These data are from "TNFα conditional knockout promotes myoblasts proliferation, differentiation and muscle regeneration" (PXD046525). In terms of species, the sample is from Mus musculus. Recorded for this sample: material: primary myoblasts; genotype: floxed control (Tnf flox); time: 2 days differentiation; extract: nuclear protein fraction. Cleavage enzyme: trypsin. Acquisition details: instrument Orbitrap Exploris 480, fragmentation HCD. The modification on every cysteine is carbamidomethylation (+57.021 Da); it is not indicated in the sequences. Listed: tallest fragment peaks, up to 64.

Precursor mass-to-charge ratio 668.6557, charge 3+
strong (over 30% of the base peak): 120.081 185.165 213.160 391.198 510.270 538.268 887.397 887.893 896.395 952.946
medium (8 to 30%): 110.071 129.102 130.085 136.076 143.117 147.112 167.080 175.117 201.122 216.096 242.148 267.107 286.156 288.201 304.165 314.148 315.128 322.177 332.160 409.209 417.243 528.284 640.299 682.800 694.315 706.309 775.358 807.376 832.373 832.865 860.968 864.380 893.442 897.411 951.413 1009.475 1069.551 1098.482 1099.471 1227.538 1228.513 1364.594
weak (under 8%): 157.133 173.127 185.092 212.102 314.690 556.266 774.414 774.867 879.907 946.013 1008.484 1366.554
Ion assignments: 110.071 [immonium H]; 120.081 [immonium F]; 175.117 [y1]; 185.165 [a2]; 213.160 [b2]; 242.148 [internal LQ]; 267.107 [internal HE]; 288.201 [y2]; 315.128 [internal QDA]; 417.243 [y3]; 528.284 [y4-18]; 682.800 [y11^2]; 706.309 [y5]; 774.867 [y13^2]; 807.376 [y6]; 832.373 [y14^2]; 864.380 [y7]; 887.397 [y15-18^2]; 887.893 [y15-17^2]; 896.395 [y15^2]; 951.413 [y8]; 952.946 [y16^2]; 1098.482 [y9]; 1227.538 [y10]; 1364.594 [y11]
Best match: VLQDAIHEFSGTCEELR, very strong, 99%
Chemical formula: C85H134N24O30S
Precursor mass error: +1.7 ppm
Bond coverage: 14 of 16
Protein: Tetratricopeptide repeat protein 21B (Ttc21b, Q0HA38)
Location: 638-654
Species: Mus musculus
Neutral mass: 2002.945 Da
Residues the ladder does not order: A5-I6, C13-E14